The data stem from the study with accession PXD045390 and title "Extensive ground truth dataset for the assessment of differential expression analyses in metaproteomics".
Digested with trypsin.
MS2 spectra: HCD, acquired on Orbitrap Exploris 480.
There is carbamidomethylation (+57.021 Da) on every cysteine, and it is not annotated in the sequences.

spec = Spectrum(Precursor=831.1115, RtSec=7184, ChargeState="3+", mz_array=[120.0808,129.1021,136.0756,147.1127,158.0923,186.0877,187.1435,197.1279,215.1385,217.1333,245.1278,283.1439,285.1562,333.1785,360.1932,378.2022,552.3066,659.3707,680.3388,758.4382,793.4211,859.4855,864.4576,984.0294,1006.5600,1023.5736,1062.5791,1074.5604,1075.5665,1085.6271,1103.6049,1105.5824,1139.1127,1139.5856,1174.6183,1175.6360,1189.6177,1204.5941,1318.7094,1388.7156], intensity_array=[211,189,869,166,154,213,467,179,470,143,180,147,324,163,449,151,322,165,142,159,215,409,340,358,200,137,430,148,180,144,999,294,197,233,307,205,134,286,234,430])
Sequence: ITYFPDRPDVLAPFTVNIVADK (prob. 0.99)
Monoisotopic mass: 2490.3159 Da; Precursor mass error: -1.3 ppm; Source protein: Aminopeptidase N (pepN, Q1MJB9); Location: 135-156; Observed mass: 2490.313 Da; Order taken from the database: P5-V10, L11-A12, N17-V19, A20-D21
Peak labels:
120.0808	immonium F
129.1021	y1-H2O
136.0756	immonium Y
147.1127	y1
187.1435	a2
197.1279	b2-H2O
215.1385	b2
217.1333	int FP-CO
245.1278	int FP
333.1785	y3
360.1932	b3-H2O
378.2022	b3
552.3066	y10++
659.3707	y6
680.3388	int PDRPDV
758.4382	y7
859.4855	y8
984.0294	y18++
1006.5600	y9
1103.6049	y10
1189.6177	y21++
1204.5941	b10
1388.7156	b12